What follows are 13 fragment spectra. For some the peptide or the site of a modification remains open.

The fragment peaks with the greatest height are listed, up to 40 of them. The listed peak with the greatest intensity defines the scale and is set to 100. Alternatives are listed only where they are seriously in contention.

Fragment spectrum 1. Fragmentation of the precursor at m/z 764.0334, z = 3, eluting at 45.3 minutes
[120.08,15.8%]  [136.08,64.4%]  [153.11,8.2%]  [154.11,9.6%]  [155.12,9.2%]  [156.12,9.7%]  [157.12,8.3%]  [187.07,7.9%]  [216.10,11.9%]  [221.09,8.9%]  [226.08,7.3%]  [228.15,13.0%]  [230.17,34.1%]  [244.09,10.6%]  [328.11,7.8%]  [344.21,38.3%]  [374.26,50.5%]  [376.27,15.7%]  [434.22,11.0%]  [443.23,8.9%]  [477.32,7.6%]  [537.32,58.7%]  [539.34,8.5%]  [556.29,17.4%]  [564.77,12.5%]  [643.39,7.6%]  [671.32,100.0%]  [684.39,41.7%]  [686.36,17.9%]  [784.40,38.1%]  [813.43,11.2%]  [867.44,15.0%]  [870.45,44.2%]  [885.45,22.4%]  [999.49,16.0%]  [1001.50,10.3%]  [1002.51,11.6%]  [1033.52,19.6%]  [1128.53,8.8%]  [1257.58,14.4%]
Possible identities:
1. (+229.16)-NPDDITNEEYGEFC(+57.02)K(+229.16) picked at isotope +1 (very high, 99%)
Mods: a TMT 6/10/11-plex tag on the N-terminus, carbamidomethylation on C14 and a TMT 6/10/11-plex tag on K15; Formula: C93[13C]8H151N21[15N]2O35S; Share of listed intensity explained: 54%; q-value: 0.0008; Source protein: Heat shock protein HSP 90-alpha A2 (HSP90AA2P, Q14568); Observed mass: 2289.078 Da (M+1 peak)
Annotated peaks: Imm-F = 120.08, Imm-Y = 136.08, internal GE = 187.07, internal TN = 216.10, internal YG = 221.09, internal NE-H2O = 226.08, whole tag = 230.17, internal NE = 244.09, internal PDD = 328.11, b1 = 344.21, y1 = 376.27, b3 = 556.29, b4 = 671.32, b5 = 784.40, b6-H2O = 867.44, b6 = 885.45, b7 = 999.49, b8 = 1128.53, b9 = 1257.58

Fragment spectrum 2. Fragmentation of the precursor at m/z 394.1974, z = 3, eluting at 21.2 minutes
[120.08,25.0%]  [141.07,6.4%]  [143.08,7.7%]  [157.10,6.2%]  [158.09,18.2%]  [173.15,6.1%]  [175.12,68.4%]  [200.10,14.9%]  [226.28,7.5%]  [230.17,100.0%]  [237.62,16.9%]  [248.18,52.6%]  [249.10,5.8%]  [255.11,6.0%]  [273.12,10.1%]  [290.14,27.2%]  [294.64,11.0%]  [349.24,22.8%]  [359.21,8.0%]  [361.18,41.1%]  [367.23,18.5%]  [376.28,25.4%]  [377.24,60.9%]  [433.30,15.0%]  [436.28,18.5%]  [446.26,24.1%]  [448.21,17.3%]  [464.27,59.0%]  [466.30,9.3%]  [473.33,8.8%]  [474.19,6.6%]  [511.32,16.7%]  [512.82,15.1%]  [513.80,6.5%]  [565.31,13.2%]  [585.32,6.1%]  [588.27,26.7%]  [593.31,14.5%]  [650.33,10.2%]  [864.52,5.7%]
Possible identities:
1. (+229.16)-FSEGT(-18.01)SADR (high, 85%)
2. other (very low, 15%)
Mods: a TMT 6/10/11-plex tag on the N-terminus and dehydration on T5; Formula: C47[13C]4H78N13[15N]O18; Share of listed intensity explained: 68%; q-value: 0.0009; Source protein: 26S proteasome regulatory subunit 10B (PSMC6, P62333); Observed mass: 1179.570 Da
Annotated peaks: Imm-F = 120.08, internal GT(-18.01) = 141.07, y1-NH3 = 158.09, y1 = 175.12, whole tag = 230.17, y2-NH3 = 273.12, y2 = 290.14, y6++ = 294.64, a1 = 349.24, y3 = 361.18, b1 = 377.24, a2 = 436.28, b2-H2O = 446.26, y4 = 448.21, b2 = 464.27, a3 = 565.31, y6 = 588.27, b3 = 593.31, b4 = 650.33

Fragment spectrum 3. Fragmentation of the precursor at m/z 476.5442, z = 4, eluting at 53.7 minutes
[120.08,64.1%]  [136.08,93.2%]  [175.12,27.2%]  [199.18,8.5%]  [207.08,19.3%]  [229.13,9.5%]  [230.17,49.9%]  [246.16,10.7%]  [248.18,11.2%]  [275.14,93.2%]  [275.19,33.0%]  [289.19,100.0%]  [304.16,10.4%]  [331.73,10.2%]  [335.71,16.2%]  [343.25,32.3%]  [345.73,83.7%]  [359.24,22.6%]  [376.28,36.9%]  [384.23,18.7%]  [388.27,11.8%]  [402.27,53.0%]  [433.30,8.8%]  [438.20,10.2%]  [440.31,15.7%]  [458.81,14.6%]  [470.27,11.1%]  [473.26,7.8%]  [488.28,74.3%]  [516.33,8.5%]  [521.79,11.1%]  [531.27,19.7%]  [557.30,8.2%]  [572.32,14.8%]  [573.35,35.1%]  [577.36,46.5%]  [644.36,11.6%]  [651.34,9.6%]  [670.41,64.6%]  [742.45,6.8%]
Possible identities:
1. (+229.16)-LPHLLLYGPPGT(-18.01)GK(+229.16) (high, 90%)
Mods: a TMT 6/10/11-plex tag on the N-terminus, dehydration on T12 and a TMT 6/10/11-plex tag on K14; Formula: C86[13C]8H149N19[15N]2O20; Share of listed intensity explained: 57%; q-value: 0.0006; Source protein: Replication factor C subunit 5 (RFC5, P40937); Observed mass: 1902.148 Da
Annotated peaks: Imm-Y = 136.08, whole tag = 230.17, b3++ = 289.19, y5++ = 335.71, b1 = 343.25, b4++ = 345.73, y1 = 376.28, y6++ = 384.23, b5++ = 402.27, y2 = 433.30, b2 = 440.31, b6++ = 458.81, y3 = 516.33, y4 = 573.35, b3 = 577.36, y5 = 670.41

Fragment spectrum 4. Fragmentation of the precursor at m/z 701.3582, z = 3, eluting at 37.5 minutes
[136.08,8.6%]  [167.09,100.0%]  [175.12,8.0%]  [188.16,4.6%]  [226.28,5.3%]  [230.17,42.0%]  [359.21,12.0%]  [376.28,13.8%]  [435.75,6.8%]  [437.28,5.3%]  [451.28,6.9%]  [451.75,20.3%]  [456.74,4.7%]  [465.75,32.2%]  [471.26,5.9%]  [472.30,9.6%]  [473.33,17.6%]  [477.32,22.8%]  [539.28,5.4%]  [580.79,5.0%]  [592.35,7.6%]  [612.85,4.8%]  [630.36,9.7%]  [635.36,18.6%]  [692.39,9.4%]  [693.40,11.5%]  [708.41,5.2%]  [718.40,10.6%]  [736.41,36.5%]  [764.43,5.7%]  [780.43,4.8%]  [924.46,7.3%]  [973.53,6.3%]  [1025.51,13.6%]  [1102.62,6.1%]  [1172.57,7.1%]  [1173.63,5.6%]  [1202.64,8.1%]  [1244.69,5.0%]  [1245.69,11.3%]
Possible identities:
1. (+229.16)-EIYTH(+57.02)FTC(+57.02)ATDTK(+229.16) (high, 90%)
Mods: a TMT 6/10/11-plex tag on the N-terminus, carbamidomethylation on H5, carbamidomethylation on C8 and a TMT 6/10/11-plex tag on K13; Formula: C87[13C]8H146N20[15N]2O29S; Share of listed intensity explained: 53%; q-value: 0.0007; Observed mass: 2101.053 Da
Annotated peaks: Imm-Y = 136.08, whole tag = 230.17, b1 = 359.21, y1 = 376.28, b5-H2O++ = 456.74, b5++ = 465.75, b2 = 472.30, y2 = 477.32, b6++ = 539.28, b7-H2O++ = 580.79, y3 = 592.35, b3 = 635.36, y4 = 693.40, a4 = 708.41, b4-H2O = 718.40, b4 = 736.41, y5 = 764.43, y6 = 924.46, y7 = 1025.51, y8 = 1172.57

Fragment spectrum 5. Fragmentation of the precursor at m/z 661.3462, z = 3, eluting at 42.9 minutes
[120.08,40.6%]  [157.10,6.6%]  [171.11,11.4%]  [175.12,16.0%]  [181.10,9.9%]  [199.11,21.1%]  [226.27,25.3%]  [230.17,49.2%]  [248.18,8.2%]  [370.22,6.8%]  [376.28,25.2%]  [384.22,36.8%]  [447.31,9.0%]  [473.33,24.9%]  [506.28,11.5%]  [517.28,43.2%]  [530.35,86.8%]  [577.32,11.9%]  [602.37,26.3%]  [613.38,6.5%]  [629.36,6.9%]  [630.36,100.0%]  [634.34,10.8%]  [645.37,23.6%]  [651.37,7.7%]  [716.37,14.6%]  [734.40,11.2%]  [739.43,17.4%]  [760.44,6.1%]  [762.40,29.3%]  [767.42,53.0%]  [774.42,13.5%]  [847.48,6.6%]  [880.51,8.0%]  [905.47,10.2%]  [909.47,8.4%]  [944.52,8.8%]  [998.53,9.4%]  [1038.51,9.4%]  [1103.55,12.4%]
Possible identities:
1. (+229.16)-FEAGQFEPSETT(-18.01)AK(+229.16) (high, 85%)
2. other (very low, 15%)
Mods: a TMT 6/10/11-plex tag on the N-terminus, dehydration on T12 and a TMT 6/10/11-plex tag on K14; Formula: C84[13C]8H138N18[15N]2O28; Share of listed intensity explained: 39%; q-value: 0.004; Source protein: Cytochrome c oxidase assembly factor 6 homolog (COA6, Q5JTJ3); Observed mass: 1981.017 Da
Annotated peaks: Imm-F = 120.08, whole tag = 230.17, y1 = 376.28, y2 = 447.31, b2 = 506.28, y3 = 530.35, b3 = 577.32, y4-H2O = 613.38, b4 = 634.34, a5 = 734.40, y5 = 760.44, b5 = 762.40, y6 = 847.48, b6 = 909.47, y7 = 944.52, b7 = 1038.51

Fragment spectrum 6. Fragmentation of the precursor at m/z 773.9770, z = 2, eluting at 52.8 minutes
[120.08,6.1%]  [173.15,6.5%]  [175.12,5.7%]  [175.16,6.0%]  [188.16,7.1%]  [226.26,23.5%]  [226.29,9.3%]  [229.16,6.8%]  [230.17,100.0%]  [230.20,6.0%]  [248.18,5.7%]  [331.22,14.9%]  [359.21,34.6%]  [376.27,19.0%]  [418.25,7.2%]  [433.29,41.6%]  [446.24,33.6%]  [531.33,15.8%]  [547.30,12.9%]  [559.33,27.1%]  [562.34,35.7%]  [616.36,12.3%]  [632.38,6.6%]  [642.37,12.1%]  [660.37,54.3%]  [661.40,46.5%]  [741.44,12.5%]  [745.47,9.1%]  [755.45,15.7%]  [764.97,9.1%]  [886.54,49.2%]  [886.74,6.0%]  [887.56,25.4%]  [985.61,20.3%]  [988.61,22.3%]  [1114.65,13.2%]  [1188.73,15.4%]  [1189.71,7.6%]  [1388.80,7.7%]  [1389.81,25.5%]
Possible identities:
1. (+229.16)-ESLTLIVEGK(+229.16) (very high, 99%)
Mods: a TMT 6/10/11-plex tag on the N-terminus and a TMT 6/10/11-plex tag on K10; Formula: C64[13C]8H125N13[15N]2O21; Share of listed intensity explained: 75%; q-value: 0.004; Source protein: CD166 antigen (ALCAM, Q13740); Observed mass: 1545.939 Da
Annotated peaks: whole tag = 230.17, a1 = 331.22, b1 = 359.21, y1 = 376.27, a2 = 418.25, y2 = 433.29, b2 = 446.24, a3 = 531.33, b3 = 559.33, y3 = 562.34, a4 = 632.38, b4-H2O = 642.37, b4 = 660.37, y4 = 661.40, b5-H2O = 755.45, precursor-H2O++ = 764.97, b6 = 886.54, b7 = 985.61, y7 = 988.61, b8 = 1114.65, y9 = 1188.73

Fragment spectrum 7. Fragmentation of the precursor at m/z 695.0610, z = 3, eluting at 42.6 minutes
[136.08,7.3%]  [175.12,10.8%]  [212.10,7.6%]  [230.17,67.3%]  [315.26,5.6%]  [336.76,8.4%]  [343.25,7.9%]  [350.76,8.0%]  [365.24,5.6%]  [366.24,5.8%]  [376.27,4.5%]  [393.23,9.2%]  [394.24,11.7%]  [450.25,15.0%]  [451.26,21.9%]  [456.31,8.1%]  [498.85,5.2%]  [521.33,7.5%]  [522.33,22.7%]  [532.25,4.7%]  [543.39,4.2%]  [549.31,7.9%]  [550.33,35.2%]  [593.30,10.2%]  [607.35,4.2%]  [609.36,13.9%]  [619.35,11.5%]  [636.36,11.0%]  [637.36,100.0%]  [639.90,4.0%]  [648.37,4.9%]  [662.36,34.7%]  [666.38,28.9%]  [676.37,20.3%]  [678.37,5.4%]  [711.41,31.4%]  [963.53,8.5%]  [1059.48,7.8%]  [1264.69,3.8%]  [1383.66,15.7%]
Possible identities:
1. (+229.16)-LK(+229.16)PNLGN(-17.03)GADLPNYR (very low, 35%)
2. other (moderate, 65%)
Observed mass: 2082.161 Da
Annotated peaks: Imm-Y = 136.08, y1 = 175.12, whole tag = 230.17, a1 = 315.26, b1 = 343.25, b2++ = 350.76, b4++ = 456.31, y4-NH3 = 532.25, y5 = 662.36, b10++ = 711.41, y10 = 1059.48, y13 = 1383.66

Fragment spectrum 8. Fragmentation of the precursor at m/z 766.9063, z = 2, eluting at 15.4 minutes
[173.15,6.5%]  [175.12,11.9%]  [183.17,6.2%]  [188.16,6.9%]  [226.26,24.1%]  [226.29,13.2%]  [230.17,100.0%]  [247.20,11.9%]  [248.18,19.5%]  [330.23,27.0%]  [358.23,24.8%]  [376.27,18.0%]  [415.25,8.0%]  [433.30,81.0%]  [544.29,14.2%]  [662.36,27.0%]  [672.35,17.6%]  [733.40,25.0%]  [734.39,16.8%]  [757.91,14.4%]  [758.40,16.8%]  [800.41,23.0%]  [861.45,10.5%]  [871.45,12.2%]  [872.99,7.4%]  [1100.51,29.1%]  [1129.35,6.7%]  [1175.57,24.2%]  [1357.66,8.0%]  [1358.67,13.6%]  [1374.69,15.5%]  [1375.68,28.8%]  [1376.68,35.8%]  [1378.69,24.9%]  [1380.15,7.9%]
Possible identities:
1. (+229.16)-QGQ(+0.98)QQAGGDGK(+229.16) (high, 95%)
Mods: a TMT 6/10/11-plex tag on the N-terminus, deamidation on Q3 and a TMT 6/10/11-plex tag on K11; Formula: C57[13C]8H107N17[15N]2O23; Share of listed intensity explained: 64%; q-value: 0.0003; Source protein: Isoform 2 of Heterogeneous nuclear ribonucleoprotein U (HNRNPU, Q00839-2); Observed mass: 1531.798 Da
Annotated peaks: whole tag = 230.17, a1 = 330.23, b1 = 358.23, y1 = 376.27, b2 = 415.25, y2 = 433.30, b3 = 544.29, y5 = 662.36, b4 = 672.35, y6 = 733.40, precursor-H2O++ = 757.91, precursor-NH3++ = 758.40, b5 = 800.41, y7 = 861.45, b6 = 871.45, b9 = 1100.51, y10 = 1175.57

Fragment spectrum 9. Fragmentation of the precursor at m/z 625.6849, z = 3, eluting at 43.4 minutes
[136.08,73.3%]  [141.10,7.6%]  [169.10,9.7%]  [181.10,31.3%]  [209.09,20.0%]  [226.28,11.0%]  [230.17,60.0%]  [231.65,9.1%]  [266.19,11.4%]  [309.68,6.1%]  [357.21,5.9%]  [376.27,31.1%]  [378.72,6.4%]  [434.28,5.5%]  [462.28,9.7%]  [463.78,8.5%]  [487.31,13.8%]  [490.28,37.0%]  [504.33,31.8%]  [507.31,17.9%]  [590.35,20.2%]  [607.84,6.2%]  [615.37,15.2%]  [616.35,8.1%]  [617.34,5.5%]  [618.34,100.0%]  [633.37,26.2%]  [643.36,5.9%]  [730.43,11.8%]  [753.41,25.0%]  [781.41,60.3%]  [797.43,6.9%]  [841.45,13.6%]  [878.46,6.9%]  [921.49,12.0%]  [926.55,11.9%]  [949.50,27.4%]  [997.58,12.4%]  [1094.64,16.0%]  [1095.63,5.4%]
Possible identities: no reliable match
Observed mass: 1874.033 Da

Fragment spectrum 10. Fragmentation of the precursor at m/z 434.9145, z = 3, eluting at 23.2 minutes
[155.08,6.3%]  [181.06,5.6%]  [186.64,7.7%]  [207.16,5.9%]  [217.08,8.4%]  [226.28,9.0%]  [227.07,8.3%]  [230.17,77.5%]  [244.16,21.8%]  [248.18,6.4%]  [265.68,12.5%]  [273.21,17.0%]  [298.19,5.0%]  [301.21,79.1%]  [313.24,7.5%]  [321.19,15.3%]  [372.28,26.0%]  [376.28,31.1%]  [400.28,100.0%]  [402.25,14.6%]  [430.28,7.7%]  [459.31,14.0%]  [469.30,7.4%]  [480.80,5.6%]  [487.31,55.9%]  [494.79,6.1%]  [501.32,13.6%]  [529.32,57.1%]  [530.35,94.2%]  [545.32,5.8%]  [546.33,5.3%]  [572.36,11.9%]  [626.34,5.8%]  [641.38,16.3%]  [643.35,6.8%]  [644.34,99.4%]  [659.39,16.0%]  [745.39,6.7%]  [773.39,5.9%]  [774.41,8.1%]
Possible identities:
1. (+229.16)-AVEDEAT(-18.01)K(+229.16) (high, 90%)
Mods: a TMT 6/10/11-plex tag on the N-terminus, dehydration on T7 and a TMT 6/10/11-plex tag on K8; Formula: C51[13C]8H97N11[15N]2O19; Share of listed intensity explained: 77%; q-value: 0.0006; Source protein: Talin-1 (TLN1, Q9Y490); Observed mass: 1301.722 Da
Annotated peaks: internal AT(-18.01) = 155.08, whole tag = 230.17, y3++ = 265.68, a1 = 273.21, b1 = 301.21, y4-H2O++ = 321.19, a2 = 372.28, y1 = 376.28, b2 = 400.28, y2 = 459.31, a3 = 501.32, b3 = 529.32, y3 = 530.35, b4-H2O = 626.34, y4-H2O = 641.38, b4 = 644.34, y4 = 659.39, a5 = 745.39, b5 = 773.39, y5 = 774.41

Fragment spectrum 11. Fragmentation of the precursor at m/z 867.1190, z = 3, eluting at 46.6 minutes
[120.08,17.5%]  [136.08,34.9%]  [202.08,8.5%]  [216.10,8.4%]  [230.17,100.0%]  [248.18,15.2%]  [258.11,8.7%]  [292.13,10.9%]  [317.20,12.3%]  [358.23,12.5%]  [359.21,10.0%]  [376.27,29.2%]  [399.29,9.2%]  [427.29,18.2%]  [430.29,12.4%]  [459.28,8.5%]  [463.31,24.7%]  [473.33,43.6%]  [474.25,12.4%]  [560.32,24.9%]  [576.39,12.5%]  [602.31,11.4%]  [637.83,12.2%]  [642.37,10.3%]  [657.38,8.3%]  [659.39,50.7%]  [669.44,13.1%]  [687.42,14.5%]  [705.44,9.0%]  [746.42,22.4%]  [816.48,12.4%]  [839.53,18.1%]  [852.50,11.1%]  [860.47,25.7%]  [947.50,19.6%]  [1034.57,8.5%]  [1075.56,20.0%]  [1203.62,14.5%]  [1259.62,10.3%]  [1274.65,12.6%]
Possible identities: unknown
Observed mass: 2598.335 Da

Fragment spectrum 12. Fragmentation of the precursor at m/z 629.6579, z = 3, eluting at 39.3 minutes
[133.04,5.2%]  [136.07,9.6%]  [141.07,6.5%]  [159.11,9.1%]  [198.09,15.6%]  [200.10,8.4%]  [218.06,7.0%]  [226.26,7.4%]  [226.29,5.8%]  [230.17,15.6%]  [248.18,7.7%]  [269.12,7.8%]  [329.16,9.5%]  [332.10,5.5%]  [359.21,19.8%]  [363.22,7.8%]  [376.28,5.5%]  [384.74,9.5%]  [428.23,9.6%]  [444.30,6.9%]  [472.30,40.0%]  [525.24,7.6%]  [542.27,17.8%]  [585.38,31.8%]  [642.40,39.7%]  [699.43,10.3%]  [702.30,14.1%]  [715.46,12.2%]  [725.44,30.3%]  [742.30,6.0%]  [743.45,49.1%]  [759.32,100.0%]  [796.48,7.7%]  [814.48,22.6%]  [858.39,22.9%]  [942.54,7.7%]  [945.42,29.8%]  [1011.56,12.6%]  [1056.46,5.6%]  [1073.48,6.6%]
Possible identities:
1. (+229.16)-EILGTAQSVGC(+57.02)NVD(-18.01)GR (high, 85%)
2. other (very low, 15%)
Mods: a TMT 6/10/11-plex tag on the N-terminus, carbamidomethylation on C11 and dehydration on D14; Formula: C75[13C]4H132N23[15N]O27S; Share of listed intensity explained: 84%; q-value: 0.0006; Source protein: Large ribosomal subunit protein uL11 (RPL12, P30050); Observed mass: 1885.952 Da
Annotated peaks: Imm-C(cam) = 133.04, internal AQ = 200.10, internal GC(+57.02) = 218.06, whole tag = 230.17, y3 = 329.16, internal GC(+57.02)N = 332.10, b1 = 359.21, y4 = 428.23, a2 = 444.30, b2 = 472.30, y5-NH3 = 525.24, y5 = 542.27, b3 = 585.38, b4 = 642.40, y6 = 702.30, a5 = 715.46, b5-H2O = 725.44, y7-NH3 = 742.30, b5 = 743.45, y7 = 759.32, b6-H2O = 796.48, b6 = 814.48, y8 = 858.39, b7 = 942.54, y9 = 945.42, b8-H2O = 1011.56, y10-NH3 = 1056.46, y10 = 1073.48

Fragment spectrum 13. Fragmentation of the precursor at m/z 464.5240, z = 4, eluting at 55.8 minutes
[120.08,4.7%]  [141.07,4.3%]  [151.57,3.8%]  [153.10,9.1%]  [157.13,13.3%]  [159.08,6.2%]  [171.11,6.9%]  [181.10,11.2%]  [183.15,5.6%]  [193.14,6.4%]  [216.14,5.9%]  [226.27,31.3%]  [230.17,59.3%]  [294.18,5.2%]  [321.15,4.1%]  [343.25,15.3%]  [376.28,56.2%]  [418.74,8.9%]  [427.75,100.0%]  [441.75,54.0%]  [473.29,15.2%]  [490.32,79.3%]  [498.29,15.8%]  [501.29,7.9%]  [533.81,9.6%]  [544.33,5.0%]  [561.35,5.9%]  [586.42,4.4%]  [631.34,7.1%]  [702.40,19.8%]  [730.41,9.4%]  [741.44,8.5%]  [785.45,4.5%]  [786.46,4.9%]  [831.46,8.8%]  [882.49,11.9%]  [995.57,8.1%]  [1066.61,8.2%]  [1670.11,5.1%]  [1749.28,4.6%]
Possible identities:
1. (+229.16)-LFPDT(-18.01)PLALDANK(+229.16) (high, 85%)
2. other (very low, 15%)
Mods: a TMT 6/10/11-plex tag on the N-terminus, dehydration on T5 and a TMT 6/10/11-plex tag on K13; Formula: C81[13C]8H141N17[15N]2O23; Share of listed intensity explained: 46%; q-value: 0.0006; Source protein: Interleukin enhancer-binding factor 3 (ILF3, Q12906); Observed mass: 1854.067 Da
Annotated peaks: Imm-F = 120.08, whole tag = 230.17, internal T(-18.01)PL = 294.18, b1 = 343.25, y1 = 376.28, y2-NH3 = 473.29, b2 = 490.32, y3-NH3 = 544.33, y3 = 561.35, b4 = 702.40, b5 = 785.45, b6 = 882.49, b7 = 995.57, b8 = 1066.61

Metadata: Biological source: Homo sapiens. Recorded for this sample: strain: SaOS-2; material: osteosarcoma cells; tmt mix: MST4 overexpression and empty vector control, three replicates each. The proteins were cleaved with trypsin. MS instrument: Orbitrap Fusion | fragmentation: HCD.